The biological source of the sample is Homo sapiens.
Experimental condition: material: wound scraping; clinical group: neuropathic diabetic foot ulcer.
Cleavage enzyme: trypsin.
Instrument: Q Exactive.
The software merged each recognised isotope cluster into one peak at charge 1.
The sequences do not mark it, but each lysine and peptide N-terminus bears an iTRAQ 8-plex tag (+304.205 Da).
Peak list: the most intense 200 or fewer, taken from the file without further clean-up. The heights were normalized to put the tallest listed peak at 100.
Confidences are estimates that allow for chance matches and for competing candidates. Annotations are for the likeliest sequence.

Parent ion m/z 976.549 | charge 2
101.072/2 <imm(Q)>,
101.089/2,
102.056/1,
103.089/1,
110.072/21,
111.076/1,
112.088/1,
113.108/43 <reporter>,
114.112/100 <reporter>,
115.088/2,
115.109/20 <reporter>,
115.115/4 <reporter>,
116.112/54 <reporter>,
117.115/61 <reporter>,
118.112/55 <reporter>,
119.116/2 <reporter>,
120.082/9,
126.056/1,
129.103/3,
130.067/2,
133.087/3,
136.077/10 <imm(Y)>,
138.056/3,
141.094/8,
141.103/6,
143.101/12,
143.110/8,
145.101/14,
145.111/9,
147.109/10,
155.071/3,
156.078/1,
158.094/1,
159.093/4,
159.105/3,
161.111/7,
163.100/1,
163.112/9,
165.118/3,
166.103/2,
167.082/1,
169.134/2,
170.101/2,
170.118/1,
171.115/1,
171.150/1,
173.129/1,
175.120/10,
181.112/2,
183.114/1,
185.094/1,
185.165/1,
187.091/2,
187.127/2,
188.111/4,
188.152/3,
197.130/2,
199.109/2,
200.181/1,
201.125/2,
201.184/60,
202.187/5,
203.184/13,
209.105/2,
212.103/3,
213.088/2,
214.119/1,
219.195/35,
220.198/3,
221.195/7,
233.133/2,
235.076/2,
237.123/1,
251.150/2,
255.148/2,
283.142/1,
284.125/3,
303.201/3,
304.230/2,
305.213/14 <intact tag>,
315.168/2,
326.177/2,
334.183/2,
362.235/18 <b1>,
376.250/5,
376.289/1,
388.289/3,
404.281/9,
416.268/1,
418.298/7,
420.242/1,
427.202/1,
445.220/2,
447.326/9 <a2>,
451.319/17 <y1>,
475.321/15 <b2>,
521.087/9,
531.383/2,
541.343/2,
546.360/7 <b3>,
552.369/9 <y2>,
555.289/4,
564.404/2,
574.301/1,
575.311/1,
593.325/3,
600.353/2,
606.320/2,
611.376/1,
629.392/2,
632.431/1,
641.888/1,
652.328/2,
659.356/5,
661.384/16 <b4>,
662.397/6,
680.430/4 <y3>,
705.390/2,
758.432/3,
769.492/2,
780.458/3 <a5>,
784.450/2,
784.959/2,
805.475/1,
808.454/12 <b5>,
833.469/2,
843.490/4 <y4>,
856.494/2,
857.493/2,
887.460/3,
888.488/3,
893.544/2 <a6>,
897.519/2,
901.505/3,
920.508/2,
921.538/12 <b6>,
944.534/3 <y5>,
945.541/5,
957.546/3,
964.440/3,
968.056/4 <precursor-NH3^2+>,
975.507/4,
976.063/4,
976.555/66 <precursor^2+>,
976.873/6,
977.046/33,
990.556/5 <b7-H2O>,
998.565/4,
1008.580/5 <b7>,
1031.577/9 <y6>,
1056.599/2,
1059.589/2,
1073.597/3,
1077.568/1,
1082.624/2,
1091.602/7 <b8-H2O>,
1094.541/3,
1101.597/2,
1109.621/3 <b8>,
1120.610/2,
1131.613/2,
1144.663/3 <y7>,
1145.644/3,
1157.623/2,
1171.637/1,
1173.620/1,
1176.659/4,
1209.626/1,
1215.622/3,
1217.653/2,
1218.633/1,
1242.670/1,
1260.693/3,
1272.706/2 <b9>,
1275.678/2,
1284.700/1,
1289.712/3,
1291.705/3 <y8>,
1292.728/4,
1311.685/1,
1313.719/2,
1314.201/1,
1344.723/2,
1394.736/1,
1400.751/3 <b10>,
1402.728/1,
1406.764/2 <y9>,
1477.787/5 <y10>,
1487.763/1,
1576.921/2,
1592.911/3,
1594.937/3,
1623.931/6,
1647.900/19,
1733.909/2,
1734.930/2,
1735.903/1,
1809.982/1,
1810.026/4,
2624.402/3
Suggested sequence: GIADFLSTYQTK - confident
Backbone bonds with an ion: 11 of 11 | Source protein: Fibrinogen gamma chain (FGG, P02679) | Residues: 50-61 | Protein's organism: Homo sapiens | Neutral mass: 1951.083 Da | Specificity: one end was not made by the enzyme